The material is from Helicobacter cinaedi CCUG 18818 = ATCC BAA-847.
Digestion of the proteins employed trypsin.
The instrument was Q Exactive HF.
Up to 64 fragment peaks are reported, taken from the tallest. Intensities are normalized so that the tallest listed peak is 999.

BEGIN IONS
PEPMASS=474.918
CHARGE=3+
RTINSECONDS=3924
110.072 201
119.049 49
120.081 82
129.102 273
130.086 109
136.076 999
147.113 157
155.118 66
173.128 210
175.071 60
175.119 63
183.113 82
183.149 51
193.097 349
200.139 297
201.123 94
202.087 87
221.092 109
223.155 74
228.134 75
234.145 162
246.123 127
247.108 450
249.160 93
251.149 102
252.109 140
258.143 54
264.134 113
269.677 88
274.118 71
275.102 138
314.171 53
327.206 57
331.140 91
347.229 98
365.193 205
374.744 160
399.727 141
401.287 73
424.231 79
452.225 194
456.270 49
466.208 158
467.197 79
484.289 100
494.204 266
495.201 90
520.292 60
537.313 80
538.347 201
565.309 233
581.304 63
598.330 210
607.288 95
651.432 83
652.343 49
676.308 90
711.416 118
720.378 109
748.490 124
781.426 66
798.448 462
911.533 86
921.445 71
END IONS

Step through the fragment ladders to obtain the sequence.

The precursor's neutral mass is 1421.732 Da, given m/z 474.918 and charge 3+.

y ions in order from the C-terminus, measured from water plus a proton (19.018):
y1 147.113: +128.095 = K
y2 234.145: +87.032 = S
y3 347.229: +113.084 = L/I
y4 484.289: +137.060 = H
y5 598.330: +114.041 = N
y6 711.416: +113.086 = L/I
y7 798.448: +87.032 = S
y8 911.533: +113.085 = L/I
The last y ion falls 511.21 short of MH+, which corresponds to an unread stretch

Result: [511.21]LSLNHLSK, incomplete where a mass is shown. L stands for leucine or isoleucine, which have the same mass.

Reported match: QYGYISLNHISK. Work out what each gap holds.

The gap of 511.21 is QYGY, calculated 511.207.
Peptide mass: 1421.730 Da (calculated).

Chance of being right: 0.99
Fragment matches:
imm. H	110.072
y1-H2O	129.102
y1-NH3	130.086
imm. Y	136.076
y1	147.113
int IS-CO	173.128
int IS-H2O	183.113
int YG-CO	193.097
int LN-CO	200.139
int IS	201.123
int YG	221.092
int HI-CO	223.155
int LN	228.134
y2	234.145
int HI	251.149
int NH	252.109
a2	264.134
b2-H2O	274.118
b2-NH3	275.102
b3-H2O	331.140
y3	347.229
int LNH	365.193
y7++	399.727
int SLNH	452.225
y8++	456.270
y4	484.289
b4-H2O	494.204
y5-NH3	581.304
y5	598.330
b5-H2O	607.288
y6	711.416
y7-NH3	781.426
y7	798.448
y8	911.533
b8-H2O	921.445